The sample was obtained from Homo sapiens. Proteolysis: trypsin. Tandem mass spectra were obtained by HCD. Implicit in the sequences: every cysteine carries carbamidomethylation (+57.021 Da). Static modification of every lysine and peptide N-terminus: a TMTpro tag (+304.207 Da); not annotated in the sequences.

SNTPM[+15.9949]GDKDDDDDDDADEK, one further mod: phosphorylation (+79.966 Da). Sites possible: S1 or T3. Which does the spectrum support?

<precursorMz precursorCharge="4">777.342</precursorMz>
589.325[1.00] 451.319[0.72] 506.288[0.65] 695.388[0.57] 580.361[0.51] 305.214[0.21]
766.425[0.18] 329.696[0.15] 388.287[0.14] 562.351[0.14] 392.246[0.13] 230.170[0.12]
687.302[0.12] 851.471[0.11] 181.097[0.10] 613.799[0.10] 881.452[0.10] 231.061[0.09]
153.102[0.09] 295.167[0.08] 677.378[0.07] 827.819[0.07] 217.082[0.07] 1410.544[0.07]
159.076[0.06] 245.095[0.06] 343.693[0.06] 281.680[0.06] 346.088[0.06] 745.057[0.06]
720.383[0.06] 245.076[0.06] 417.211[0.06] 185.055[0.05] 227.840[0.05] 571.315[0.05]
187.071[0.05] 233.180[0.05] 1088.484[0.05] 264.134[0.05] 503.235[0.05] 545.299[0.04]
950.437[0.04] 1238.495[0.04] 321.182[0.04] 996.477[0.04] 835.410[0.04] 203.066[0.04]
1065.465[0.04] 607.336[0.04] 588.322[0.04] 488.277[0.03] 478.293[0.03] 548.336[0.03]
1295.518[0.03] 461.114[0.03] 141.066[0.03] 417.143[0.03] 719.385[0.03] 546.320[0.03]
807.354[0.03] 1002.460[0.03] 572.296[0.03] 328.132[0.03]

It is T3, and not S1, that fits b1 at 392.246 and b2 at 506.288. The peptide is SNT[+79.9663]PM[+15.9949]GDKDDDDDDDADEK; the site is T3.

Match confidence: firm
Peak identities:
ion	m/z
y1 +K	451.319
y2 +E	580.361
y3 +D	695.388
y4 +A	766.425
y5 +D	881.452
y6 +D	996.477
y12++	1002.460
y14++ +GD	1088.484
y16+++ +PM[+15.9949]	807.354
b1 +S	392.246
b2 +N	506.288
b3 +T[+79.9663]	687.302
y2-H2O	562.351
y2-H2O++	281.680
y3-H2O	677.378
b2-H2O	488.277
b3-H3PO4	589.325
b8-H3PO4++	719.385
a2	478.293
DA-CO internal	159.076
DA internal	187.071
DD-CO internal	203.066
DE-CO internal	217.082
DD internal	231.061
DE internal	245.076
PM[+15.9949] internal	245.095
DDD internal	346.088
PM[+15.9949]GD internal	417.143
DDDD internal	461.114
DK internal	548.336
GDKD internal	720.383
tag ion	305.214